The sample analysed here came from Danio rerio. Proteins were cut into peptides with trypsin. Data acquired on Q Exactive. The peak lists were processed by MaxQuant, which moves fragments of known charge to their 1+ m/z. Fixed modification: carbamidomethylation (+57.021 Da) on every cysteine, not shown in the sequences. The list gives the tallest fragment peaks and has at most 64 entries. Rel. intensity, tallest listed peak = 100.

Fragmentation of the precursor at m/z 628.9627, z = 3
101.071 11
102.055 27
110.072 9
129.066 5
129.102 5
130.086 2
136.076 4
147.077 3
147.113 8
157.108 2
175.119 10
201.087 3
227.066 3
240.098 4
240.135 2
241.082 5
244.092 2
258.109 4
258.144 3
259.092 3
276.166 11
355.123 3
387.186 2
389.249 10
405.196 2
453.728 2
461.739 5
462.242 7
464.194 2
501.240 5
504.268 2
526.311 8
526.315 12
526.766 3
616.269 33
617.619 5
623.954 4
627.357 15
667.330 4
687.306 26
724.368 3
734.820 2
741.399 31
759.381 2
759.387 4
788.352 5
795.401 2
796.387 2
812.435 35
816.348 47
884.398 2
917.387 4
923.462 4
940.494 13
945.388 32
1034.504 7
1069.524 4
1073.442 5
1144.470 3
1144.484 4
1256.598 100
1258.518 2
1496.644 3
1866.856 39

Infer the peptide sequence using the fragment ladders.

Since the precursor at m/z 628.9627 has charge 3+, its neutral mass is 1883.866 Da.

y series, read from the C-terminus, starting from water plus a proton (19.018):
y1 175.119: +156.101 = R
y2 276.166: +101.047 = T
y3 389.249: +113.083 = L/I
y4 526.311: +137.062 = H
y5 627.357: +101.046 = T
y6 741.399: +114.042 = N
y7 812.435: +71.036 = A
y8 940.494: +128.059 = Q
The gap from the last y ion to the whole peptide (MH+) is 944.38, which corresponds to an open gap

b fragments, read from the N-terminus, starting with one proton (1.007):
b? 501.240: +500.233 = an open gap
b? 616.269: +115.029 = D
b? 687.306: +71.037 = A
b? 816.348: +129.042 = E
b? 945.388: +129.040 = E
b? 1073.442: +128.054 = Q
b? 1144.484: +71.042 = A
b? 1258.518: +114.034 = N
b? 1496.644: +238.126 = a gap, perhaps H + T
The whole peptide (MH+ - H2O) lies 370.22 above the last b ion, matching an open gap

Sequence with mass gaps: <500.233>DAEEQANTHLTR. Each L may be isoleucine.

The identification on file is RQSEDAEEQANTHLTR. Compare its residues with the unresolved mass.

500.233 Da is RQSE, whose residues add up to 500.234.
Peptide mass: 1883.872 Da (calculated).

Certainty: 0.99
Assigned peaks: [(101.071, "immonium Q"), (102.055, "immonium E"), (110.072, "immonium H"), (157.108, "y1-H2O"), (175.119, "y1"), (201.087, "AE internal"), (240.098, "EQ-H2O internal"), (241.082, "EE-H2O internal"), (258.109, "EQ internal"), (259.092, "EE internal"), (276.166, "y2"), (389.249, "y3"), (462.242, "y8-NH3^2+"), (464.194, "b8-H2O^2+"), (501.240, "b4"), (526.311, "y4"), (616.269, "b5"), (627.357, "y5"), (687.306, "b6"), (724.368, "y6-NH3"), (741.399, "y6"), (788.352, "a7"), (812.435, "y7"), (816.348, "b7"), (923.462, "y8-NH3"), (940.494, "y8"), (945.388, "b8"), (1073.442, "b9"), (1144.484, "b10"), (1258.518, "b11"), (1496.644, "b13")]